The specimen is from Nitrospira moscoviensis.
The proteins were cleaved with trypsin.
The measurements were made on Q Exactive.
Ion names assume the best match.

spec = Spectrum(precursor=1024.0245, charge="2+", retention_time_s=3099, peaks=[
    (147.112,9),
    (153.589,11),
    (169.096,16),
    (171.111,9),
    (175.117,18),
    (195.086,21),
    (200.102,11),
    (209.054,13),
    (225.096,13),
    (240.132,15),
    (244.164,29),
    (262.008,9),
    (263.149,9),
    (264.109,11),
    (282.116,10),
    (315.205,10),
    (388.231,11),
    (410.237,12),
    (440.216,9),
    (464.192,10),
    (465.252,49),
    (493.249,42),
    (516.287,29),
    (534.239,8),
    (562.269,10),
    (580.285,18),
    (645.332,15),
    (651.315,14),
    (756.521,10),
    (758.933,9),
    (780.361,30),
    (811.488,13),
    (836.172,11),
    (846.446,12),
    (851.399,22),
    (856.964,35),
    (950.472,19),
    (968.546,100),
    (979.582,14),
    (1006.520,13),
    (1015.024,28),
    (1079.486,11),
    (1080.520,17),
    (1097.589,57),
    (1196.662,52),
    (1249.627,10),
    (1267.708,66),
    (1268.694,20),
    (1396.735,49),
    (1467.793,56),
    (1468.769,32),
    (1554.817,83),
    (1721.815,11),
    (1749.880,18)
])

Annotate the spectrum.
175.117: y1
388.231: y3
516.287: y4
645.332: y5
968.546: y8
1097.589: y9
1196.662: y10
1267.708: y11
1396.735: y12
1467.793: y13
1554.817: y14
846.446: y15^2
171.111: b2
493.249: b5
580.285: b6
651.315: b7
780.361: b8
851.399: b9
950.472: b10
562.269: b6-H2O
465.252: a5
1015.024: precursor-H2O^2
195.086: int GH
200.102: int AQ
225.096: int HS
264.109: int GHS-H2O
282.116: int GHS

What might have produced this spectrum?
VAQGHSAEAVEPLIEQVNR
Confidence in the match: very strong, 99%

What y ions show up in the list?
y1, y3, y4, y5, y8, y9, y10, y11, y12, y13, y14 and y15.

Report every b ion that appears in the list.
b2, b5, b6, b7, b8, b9 and b10.